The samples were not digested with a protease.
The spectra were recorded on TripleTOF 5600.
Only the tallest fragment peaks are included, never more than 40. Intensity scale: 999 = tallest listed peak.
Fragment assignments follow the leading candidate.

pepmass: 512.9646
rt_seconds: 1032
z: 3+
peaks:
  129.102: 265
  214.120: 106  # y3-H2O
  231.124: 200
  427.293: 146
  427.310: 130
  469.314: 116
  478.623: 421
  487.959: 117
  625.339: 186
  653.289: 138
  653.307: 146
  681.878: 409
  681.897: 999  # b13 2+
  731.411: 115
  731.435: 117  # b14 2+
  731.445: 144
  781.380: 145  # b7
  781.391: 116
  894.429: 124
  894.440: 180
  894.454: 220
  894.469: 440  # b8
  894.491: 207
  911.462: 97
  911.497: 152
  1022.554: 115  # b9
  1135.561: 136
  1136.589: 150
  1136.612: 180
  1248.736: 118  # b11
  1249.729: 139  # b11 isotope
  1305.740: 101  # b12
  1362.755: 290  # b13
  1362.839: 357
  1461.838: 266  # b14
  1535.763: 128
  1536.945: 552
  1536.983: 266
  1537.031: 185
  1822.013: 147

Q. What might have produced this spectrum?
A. LKHSDEALKILGGVG
How sure: almost certain